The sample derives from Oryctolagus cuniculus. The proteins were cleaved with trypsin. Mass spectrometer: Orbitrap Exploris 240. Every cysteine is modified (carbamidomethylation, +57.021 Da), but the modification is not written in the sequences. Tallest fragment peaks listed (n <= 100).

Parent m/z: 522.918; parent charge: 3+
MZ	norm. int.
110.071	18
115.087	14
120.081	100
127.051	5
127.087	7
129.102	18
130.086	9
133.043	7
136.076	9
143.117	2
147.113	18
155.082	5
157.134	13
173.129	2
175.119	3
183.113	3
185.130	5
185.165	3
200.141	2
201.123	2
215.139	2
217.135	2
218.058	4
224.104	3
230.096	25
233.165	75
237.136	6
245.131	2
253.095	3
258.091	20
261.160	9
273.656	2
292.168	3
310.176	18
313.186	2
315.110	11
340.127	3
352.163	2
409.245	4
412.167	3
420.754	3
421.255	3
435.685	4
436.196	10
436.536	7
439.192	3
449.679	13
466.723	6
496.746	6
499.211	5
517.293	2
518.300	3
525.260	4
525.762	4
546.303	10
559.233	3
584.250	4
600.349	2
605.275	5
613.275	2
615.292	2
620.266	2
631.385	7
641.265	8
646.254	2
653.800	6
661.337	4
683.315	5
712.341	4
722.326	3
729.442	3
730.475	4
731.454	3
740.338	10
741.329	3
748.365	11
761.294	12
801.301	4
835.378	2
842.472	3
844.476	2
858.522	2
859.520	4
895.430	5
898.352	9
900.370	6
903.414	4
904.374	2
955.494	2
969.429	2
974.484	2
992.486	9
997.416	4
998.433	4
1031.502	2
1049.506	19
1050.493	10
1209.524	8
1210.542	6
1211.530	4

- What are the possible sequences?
  FIPCGPFSDHVYK
Match confidence: firm, 99%

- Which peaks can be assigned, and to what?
  120.081 is imm. F, 233.165 is a2, 230.096 is int PC-CO, 258.091 is int PC, 1049.506 is y9, 110.071 is imm. H, 147.113 is y1, 310.176 is y2, 129.102 is y1-H2O, 315.110 is int PCG, 748.365 is y6, 546.303 is y4, 130.086 is y1-NH3, 136.076 is imm. Y, 992.486 is y8, 261.160 is b2, 1209.524 is y10, 127.087 is int GP-CO, 133.043 is imm. C(cam), 653.800 is y11 2+, 496.746 is y8 2+, 237.136 is int HV, 605.275 is y10 2+, 155.082 is int GP, 683.315 is int PFSDHV, 895.430 is y7, 525.762 is y9 2+ isotope, 584.250 is int PFSDH, 409.245 is y3, 525.260 is y9 2+, 218.058 is int CG, 661.337 is y5, 412.167 is int PCGP, 340.127 is int SDH, 439.192 is int SDHV, 253.095 is int DH, 292.168 is y2-H2O, 559.233 is int PCGPF, 352.163 is int DHV, 974.484 is y8-H2O, 1031.502 is y9-H2O, 217.135 is int PF-CO, 273.656 is y4 2+, 245.131 is int PF

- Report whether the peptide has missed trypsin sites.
  It has none.

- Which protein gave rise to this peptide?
  Dihydropyrimidinase like 3 (DPYSL3, A0A5F9DCV7), residues 582 to 594.

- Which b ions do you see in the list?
  b2.